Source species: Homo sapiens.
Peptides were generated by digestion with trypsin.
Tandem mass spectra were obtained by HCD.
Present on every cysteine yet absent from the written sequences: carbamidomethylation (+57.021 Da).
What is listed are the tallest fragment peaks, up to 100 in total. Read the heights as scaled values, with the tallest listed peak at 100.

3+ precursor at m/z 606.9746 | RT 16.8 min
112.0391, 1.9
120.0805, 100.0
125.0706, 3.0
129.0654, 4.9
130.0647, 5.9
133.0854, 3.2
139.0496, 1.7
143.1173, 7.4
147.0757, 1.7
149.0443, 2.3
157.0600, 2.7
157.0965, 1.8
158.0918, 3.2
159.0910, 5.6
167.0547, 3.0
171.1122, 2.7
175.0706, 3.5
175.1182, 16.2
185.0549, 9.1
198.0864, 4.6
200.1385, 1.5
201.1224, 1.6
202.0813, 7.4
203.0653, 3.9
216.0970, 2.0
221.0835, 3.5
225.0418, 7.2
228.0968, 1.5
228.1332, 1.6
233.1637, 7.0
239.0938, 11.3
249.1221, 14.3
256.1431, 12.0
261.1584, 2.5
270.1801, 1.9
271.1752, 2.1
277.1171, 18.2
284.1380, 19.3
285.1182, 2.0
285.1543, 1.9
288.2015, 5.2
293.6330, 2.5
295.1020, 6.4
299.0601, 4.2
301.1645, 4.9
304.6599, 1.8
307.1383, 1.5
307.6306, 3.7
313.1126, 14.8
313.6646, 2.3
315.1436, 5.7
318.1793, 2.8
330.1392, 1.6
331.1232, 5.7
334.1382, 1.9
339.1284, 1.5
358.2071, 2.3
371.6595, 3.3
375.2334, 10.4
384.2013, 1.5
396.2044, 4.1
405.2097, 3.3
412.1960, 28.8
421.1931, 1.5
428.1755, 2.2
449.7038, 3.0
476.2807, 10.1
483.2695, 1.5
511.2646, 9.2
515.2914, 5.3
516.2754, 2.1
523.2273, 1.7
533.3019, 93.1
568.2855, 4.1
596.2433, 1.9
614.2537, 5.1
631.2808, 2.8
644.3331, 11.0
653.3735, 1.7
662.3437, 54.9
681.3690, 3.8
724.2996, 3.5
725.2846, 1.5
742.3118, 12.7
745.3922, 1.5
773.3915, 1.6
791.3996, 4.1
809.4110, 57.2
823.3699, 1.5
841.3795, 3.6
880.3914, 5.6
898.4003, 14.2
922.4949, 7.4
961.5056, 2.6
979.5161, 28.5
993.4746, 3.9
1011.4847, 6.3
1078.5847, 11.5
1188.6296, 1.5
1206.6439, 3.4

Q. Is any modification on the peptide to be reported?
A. The answer is no.

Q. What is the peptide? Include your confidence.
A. NSQPWQVGLFEGTSLR (0.99)

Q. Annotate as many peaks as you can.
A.
120.0805	F immonium
143.1173	GL-CO internal
157.0965	VG internal
158.0918	y_1-NH3
159.0910	W immonium
171.1122	GL internal
175.1182	y_1
185.0549	b_2-NH3
198.0864	SQ-H2O internal
200.1385	QV-CO internal
201.1224	SL internal
202.0813	b_2
216.0970	SQ internal
228.1332	QV internal
233.1637	LF-CO internal
249.1221	FE-CO internal
256.1431	PW-CO internal
261.1584	LF internal
270.1801	VGL internal
271.1752	y_2-NH3
277.1171	FE internal
284.1380	PW internal
285.1543	QVG internal
288.2015	y_2
313.1126	b_3-NH3
315.1436	WQ internal
318.1793	GLF internal
330.1392	b_3
334.1382	FEG internal
358.2071	y_3-NH3
375.2334	y_3
396.2044	y_7-H2O++
405.2097	y_7++
412.1960	QPW internal
476.2807	y_4
511.2646	PWQV internal
515.2914	y_5-H2O
516.2754	y_5-NH3
533.3019	y_5
568.2855	PWQVG internal
596.2433	b_5-NH3
644.3331	y_6-H2O
662.3437	y_6
681.3690	PWQVGL internal
724.2996	b_6-NH3
745.3922	y_13++
791.3996	y_7-H2O
809.4110	y_7
823.3699	b_7-NH3
880.3914	b_8-NH3
922.4949	y_8
961.5056	y_9-H2O
979.5161	y_9
993.4746	b_9-NH3
1078.5847	y_10
1188.6296	y_11-H2O
1206.6439	y_11

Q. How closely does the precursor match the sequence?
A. Calculation gives m/z 606.9760, hence an error of -2.2 ppm.

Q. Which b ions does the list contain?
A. b2 and b3.

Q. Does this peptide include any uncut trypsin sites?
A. No site was missed.

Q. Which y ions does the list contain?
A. y1, y2, y3, y4, y5, y6, y7, y8, y9, y10, y11 and y13.